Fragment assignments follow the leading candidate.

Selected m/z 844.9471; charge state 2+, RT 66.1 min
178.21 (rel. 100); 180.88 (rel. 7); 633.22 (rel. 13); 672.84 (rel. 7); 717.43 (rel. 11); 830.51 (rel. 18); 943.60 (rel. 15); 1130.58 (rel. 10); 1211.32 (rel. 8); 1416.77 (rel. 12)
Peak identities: b5 at 633.22, y5 at 717.43, y6 at 830.51, y7 at 943.60
Candidate peptides:
  IC[Carbamidomethyl]DDELILIK[GG]NTK [medium]
  IC[Carbamidomethyl]DDELILIKNTK[GG] [very low]
Same sequence; the site is what is uncertain.
Source protein: T-complex protein 1 subunit alpha (TCP1, P17987)
Location: 356-368
Organism: Homo sapiens

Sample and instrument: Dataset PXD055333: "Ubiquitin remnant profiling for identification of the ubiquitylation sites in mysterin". The sample is from Homo sapiens. Conditions of this sample: strain: HEK293T; material: cells; genotype: mysterin RING finger and ATPase mutant (H4014N/K2426A/K2775A) overexpression; extract: K-ε-GG ubiquitin remnant peptide enrichment. Peptides were generated by digestion with trypsin. The fragmentation method was HCD, and the measurements were made on Orbitrap Fusion Lumos.